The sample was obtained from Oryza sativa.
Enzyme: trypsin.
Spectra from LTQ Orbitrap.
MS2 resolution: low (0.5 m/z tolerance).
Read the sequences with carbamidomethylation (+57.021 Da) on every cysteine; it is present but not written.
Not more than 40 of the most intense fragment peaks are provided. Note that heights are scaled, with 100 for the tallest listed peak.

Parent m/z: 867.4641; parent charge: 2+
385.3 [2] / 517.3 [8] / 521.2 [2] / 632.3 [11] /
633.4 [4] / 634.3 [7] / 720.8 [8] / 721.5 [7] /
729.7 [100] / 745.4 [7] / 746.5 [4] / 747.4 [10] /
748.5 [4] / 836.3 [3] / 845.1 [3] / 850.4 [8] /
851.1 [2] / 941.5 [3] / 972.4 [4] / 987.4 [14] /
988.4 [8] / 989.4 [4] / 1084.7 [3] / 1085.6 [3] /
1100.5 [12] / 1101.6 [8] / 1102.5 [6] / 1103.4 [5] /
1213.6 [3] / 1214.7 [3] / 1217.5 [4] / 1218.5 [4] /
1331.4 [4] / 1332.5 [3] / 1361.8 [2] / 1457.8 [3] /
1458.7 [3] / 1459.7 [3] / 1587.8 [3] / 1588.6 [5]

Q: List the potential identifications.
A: YLPFILNQIDNQQK (confident)

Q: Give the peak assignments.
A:
- 729.7: y12++
- 987.4: y8
- 1100.5: y9
- 632.3: y5
- 747.4: b6
- 720.8: y12-H2O++ or y12-NH3++
- 988.4: y8 iso1
- 1101.6: y9 iso1
- 517.3: y4
- 745.4: y6
- 634.3: b5
- 1217.5: b10
- 972.4: b8-NH3
- 748.5: b6 iso1
- 746.5: y6 iso1
- 633.4: y5 iso1
- 1218.5: b10 iso1
- 1587.8: b13
- 1457.8: y12
- 1458.7: y12 iso1
- 1213.6: y10
- 1084.7: b9-H2O
- 385.3: y3-H2O
- 521.2: b4

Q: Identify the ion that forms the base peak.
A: At m/z 729.7: y12++, corresponding to the last 12 residues (PFILNQIDNQQK), charge 2+.